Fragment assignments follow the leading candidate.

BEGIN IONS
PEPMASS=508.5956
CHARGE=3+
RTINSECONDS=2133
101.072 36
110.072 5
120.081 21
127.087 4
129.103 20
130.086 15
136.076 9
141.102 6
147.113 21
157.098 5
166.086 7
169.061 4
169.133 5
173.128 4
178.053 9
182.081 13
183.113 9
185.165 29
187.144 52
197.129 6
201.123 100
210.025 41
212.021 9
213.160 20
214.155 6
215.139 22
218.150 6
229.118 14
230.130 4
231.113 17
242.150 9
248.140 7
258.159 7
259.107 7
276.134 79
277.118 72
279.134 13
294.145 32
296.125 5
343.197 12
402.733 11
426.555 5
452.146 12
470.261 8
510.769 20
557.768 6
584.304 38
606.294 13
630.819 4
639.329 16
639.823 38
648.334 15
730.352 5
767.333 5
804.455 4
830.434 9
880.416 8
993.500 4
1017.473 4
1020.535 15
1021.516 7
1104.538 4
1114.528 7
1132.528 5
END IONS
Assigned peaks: {"y1": 147.113, "y2": 218.150, "y7": 804.455, "y7²⁺": 402.733, "y9": 1020.535, "y9²⁺": 510.769, "y10²⁺": 584.304, "y11²⁺": 648.334, "b2": 229.118, "y1-H2O": 129.103, "y1-NH3": 130.086, "y11-H2O²⁺": 639.329, "y11-NH3²⁺": 639.823, "a2": 201.123, "immonium Q": 101.072, "immonium F": 120.081}
Proposed sequence: DLQFSEIRETSAK (prob. 99%)
Modifications: none
Chemical formula: C65H106N18O24
Error: +1.5 ppm
Explained intensity: 38%
Bonds covered: 6 of 12
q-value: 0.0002
Measured neutral mass: 1522.765 Da
Stretches of unproven order: D1-L2, S5-E6, I7-S11

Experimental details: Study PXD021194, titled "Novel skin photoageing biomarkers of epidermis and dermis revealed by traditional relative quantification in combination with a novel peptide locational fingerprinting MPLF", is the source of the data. Sample origin: Homo sapiens. Proteolysis was carried out with trypsin. Source instrument: Q Exactive.